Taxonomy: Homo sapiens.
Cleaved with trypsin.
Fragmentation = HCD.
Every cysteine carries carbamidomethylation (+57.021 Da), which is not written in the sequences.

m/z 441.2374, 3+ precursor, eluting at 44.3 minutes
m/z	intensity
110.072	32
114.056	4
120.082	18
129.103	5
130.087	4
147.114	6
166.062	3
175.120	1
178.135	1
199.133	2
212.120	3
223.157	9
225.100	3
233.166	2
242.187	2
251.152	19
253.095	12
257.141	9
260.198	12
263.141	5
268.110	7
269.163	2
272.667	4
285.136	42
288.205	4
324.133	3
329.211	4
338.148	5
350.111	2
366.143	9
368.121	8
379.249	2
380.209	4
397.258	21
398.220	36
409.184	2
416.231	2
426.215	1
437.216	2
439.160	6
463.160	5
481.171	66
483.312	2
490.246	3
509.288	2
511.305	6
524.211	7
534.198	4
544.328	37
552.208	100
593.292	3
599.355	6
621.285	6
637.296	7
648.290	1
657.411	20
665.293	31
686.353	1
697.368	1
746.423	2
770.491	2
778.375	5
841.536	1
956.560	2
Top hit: [Acetyl]-ADHDALLFHLK (confidence 99%)
Modified residues: acetylation on the N-terminus
Formula: C61H92N16O17
Precursor error: +5.8 ppm
Intensity explained: 89%
Cleavages seen: 9 of 10
Neutral mass: 1320.690 Da
Peak identities: y1 147.114, y2 260.198, y3 397.258, y3^2+ 199.133, y4 544.328, y4^2+ 272.667, y5 657.411, y5^2+ 329.211, y6 770.491, y7 841.536, y8 956.560, b1 114.056, b3 366.143, b4 481.171, b5 552.208, b6 665.293, b7 778.375, y1-18 129.103, y1-17 130.087, y2-18 242.187, y3-18 379.249, b4-18 463.160, b5-18 534.198, a3 338.148, a5 524.211, a6 637.296, internal HL-28 223.157, internal DH-28 225.100, internal HL 251.152, internal DH 253.095, internal FH-28 257.141, internal FH 285.136, internal HDA 324.133, internal DHD 368.121, internal LFH 398.220, internal HDAL 437.216, internal DHDA 439.160, internal LLFH 511.305, immonium H 110.072, immonium F 120.082